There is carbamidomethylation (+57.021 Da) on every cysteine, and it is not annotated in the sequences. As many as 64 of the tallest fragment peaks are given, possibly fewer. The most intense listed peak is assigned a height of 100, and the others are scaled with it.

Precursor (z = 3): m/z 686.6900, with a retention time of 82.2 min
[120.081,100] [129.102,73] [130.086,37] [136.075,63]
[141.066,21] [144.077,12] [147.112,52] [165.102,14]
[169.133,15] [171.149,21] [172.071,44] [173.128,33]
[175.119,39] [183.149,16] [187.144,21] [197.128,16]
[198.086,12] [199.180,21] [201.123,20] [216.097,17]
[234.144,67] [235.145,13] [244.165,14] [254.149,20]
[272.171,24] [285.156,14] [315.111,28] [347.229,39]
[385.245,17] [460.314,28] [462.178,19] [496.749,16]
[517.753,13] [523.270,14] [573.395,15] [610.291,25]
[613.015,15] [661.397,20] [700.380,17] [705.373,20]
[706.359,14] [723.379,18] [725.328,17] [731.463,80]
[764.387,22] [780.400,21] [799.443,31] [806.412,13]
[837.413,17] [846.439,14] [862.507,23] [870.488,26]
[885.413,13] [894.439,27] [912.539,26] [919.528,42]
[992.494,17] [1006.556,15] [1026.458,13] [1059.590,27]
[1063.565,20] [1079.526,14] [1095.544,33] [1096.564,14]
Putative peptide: [Carbamyl]-QLTHSLGGGTGSGMGTLLLSK, weak; [Carbamyl]-QLTHSLGGGTGSGMGTLLISK, weak
Peak annotations, assuming the first:
- y1-H2O, 129.10
- y1-NH3, 130.09
- a1, 144.08
- y1, 147.11
- b1, 172.07
- internal-SL-CO, 173.13
- internal-GGT-H2O, 198.09
- internal-SL, 201.12
- internal-GGT, 216.10
- y2, 234.14
- b2, 285.16
- y3, 347.23
- internal-GTLL, 385.25
- y4, 460.31
- b11-H2O++, 517.75
- y5, 573.40
- b5, 610.29
- b6-H2O, 705.37
- b6-NH3, 706.36
- b6, 723.38
- y7, 731.46
- b7, 780.40
- b8, 837.41
- y8, 862.51
- b9, 894.44
- y9, 919.53
- y10, 1006.56
- y11, 1063.57

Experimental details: The biological material was derived from Homo sapiens. Sample details: run type: fraction series; strain: HEK293; material: cells; dose: 1 mg peptide; fraction: 06. Fragmented by HCD.